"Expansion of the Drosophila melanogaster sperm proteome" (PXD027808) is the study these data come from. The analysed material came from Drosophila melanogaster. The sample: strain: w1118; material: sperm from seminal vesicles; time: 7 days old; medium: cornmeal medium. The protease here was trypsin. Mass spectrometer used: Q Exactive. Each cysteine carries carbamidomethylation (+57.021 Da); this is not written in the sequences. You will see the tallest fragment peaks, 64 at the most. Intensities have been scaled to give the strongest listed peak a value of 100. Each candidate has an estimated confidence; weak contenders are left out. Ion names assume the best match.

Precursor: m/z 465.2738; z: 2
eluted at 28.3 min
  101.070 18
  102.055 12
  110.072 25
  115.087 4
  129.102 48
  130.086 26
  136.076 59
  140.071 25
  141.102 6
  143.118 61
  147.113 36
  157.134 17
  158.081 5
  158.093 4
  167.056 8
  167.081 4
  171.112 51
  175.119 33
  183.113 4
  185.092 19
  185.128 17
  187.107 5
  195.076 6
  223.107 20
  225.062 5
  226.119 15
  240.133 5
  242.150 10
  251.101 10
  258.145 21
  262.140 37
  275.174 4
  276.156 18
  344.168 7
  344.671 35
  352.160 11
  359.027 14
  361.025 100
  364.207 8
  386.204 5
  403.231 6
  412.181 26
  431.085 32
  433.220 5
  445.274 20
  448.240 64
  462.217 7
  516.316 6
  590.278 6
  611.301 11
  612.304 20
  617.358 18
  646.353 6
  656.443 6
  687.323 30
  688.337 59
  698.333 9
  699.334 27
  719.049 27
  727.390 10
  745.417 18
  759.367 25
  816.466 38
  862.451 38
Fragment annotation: y1 +K 147.113; y2 +Q 275.174; y3 +Q 403.231; y4 +L 516.316; y5 +T 617.358; y6 +Q 745.417; y7 +A 816.466; b2 +IA 185.128; y1-H2O 129.102; y1-NH3 130.086; y2-NH3 258.145; y3-NH3 386.204; y6-H2O 2+ 364.207; a2 157.134; imm(Q) 101.070
Peptide call: IAQTLQQK
ID confidence: almost certain
Other contenders: none
Chemical formula: C40H72N12O13 | Calculated mass: 928.5342 Da | Precursor error: -1.2 ppm | Share of listed intensity explained: 21% | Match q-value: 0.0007 | Taxon: Drosophila melanogaster | Measured neutral mass: 928.533 Da